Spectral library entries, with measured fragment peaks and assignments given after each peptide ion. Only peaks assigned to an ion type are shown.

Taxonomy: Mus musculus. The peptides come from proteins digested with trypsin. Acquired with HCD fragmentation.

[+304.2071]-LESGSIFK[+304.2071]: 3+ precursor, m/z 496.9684
120.081 [96.4] <immonium F>
299.698 [10.2] <y2(2+)>
305.214 [8.7] <intact tag>
418.298 [16.1] <b1>
451.320 [99.6] <y1>
547.341 [18.2] <b2>
580.380 [4.4] <y2-H2O>
598.389 [100.0] <y2>
634.373 [6.3] <b3>
691.395 [20.6] <b4>
711.472 [4.6] <y3>
750.432 [10.2] <a5>
760.415 [53.7] <b5-H2O>
778.427 [65.5] <b5>
863.516 [5.1] <a6>
873.500 [8.6] <b6-H2O>
891.512 [16.7] <b6>
Probability: 99%

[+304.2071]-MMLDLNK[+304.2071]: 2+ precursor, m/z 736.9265
305.214 [52.1] <intact tag>
408.261 [16.6] <a1>
436.255 [60.2] <b1>
451.320 [63.6] <y1>
565.364 [22.0] <y2>
567.296 [29.7] <b2>
678.447 [54.4] <y3>
680.381 [38.6] <b3>
793.473 [32.4] <y4>
795.405 [100.0] <b4>
906.553 [22.7] <y5>
908.493 [33.8] <b5>
1022.533 [49.9] <b6>
1037.599 [45.0] <y6>
Probability: 99%

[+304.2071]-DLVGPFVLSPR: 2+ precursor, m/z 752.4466
120.081 [3.4] <immonium F>
158.092 [3.6] <y1-NH3>
175.119 [10.3] <y1>
217.133 [6.3] <int. PF-CO>
245.129 [4.2] <int. PF>
255.145 [23.1] <y2-NH3>
272.172 [15.1] <y2>
302.150 [5.1] <int. GPF>
305.214 [4.4] <intact tag>
342.177 [8.4] <y3-NH3>
344.196 [4.0] <int. PFV>
359.204 [7.6] <y3>
420.241 [53.1] <b1>
472.288 [5.3] <y4>
505.331 [4.4] <a2>
533.325 [23.1] <b2>
604.399 [6.4] <a3>
632.394 [40.9] <b3>
689.415 [32.2] <b4>
743.441 [18.6] <parent-H2O(2+)>
815.477 [14.3] <y7>
872.499 [56.0] <y8>
905.541 [5.5] <a6>
933.536 [25.3] <b6>
971.566 [25.6] <y9>
1004.611 [4.2] <a7>
1032.604 [20.9] <b7>
1084.650 [100.0] <y10>
1145.689 [13.3] <b8>
1214.701 [3.7] <b9-H2O>
1232.722 [10.6] <b9>
Probability: 99%

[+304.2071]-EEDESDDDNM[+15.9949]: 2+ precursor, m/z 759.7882
166.053 [74.0] <y1>
185.056 [5.4] <int. SD-H2O>
203.066 [13.9] <int. SD>
231.061 [13.7] <int. DD>
245.076 [6.8] <int. ED>
263.069 [29.4] <y2-NH3>
280.096 [30.5] <y2>
318.093 [9.7] <int. SDD>
346.088 [16.4] <int. DDD>
378.096 [10.2] <y3-NH3>
395.123 [3.8] <y3>
406.262 [3.6] <a1>
433.120 [5.9] <int. SDDD>
434.257 [32.3] <b1>
493.123 [5.1] <y4-NH3>
535.304 [3.8] <a2>
563.299 [35.8] <b2>
660.315 [6.4] <b3-H2O>
678.326 [80.5] <b3>
779.374 [14.8] <a4>
789.358 [5.7] <b4-H2O>
807.368 [100.0] <b4>
866.406 [6.9] <a5>
876.389 [14.4] <b5-H2O>
894.400 [42.9] <b5>
991.416 [8.6] <b6-H2O>
1009.427 [49.6] <b6>
1106.443 [5.8] <b7-H2O>
1124.454 [37.6] <b7>
1221.471 [10.5] <b8-H2O>
1239.482 [55.8] <b8>
1325.534 [3.7] <a9>
1335.516 [5.3] <b9-H2O>
1336.499 [14.0] <b9-NH3>
1353.525 [27.1] <b9>
Probability: 99%